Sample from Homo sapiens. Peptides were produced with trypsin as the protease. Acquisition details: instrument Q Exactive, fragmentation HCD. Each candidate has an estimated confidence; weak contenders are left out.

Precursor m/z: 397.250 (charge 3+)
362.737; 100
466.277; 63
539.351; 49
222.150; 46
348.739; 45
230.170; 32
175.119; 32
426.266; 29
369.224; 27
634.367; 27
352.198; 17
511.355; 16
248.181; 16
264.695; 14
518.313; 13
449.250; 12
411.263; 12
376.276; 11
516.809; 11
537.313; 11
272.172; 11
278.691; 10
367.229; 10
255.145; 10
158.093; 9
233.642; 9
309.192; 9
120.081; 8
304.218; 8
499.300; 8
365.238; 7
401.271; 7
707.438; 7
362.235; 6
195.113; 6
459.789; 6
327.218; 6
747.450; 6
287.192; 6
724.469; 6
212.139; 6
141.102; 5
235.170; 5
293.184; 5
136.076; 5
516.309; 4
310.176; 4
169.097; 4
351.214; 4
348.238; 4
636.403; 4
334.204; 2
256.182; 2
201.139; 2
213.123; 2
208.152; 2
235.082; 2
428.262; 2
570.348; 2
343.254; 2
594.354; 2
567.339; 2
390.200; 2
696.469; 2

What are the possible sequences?
[TMT6plex]-GRLPAPPPR
Estimated confidence: confident, 99%

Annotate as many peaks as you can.
362.74 b5^2, 466.28 y4, 539.35 b3-NH3, 222.15 b2^2, 230.17 tag ion, 175.12 y1, 426.27 b2-NH3, 369.22 y3, 634.37 y6, 352.20 y3-NH3, 449.25 y4-NH3, 411.26 b6^2, 537.31 y5, 272.17 y2, 278.69 b3^2, 255.15 y2-NH3, 158.09 y1-NH3, 233.64 y4^2, 707.44 b5-NH3, 195.11 int(PP), 459.79 b7^2, 327.22 b4^2, 747.45 y7, 287.19 b1, 724.47 b5, 141.10 int(PA-CO), 169.10 int(PA), 351.21 y3-H2O, 636.40 b4-NH3, 696.47 a5

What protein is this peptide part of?
V-type proton ATPase 116 kDa subunit a 3 (TCIRG1, Q13488), residues 84 to 92.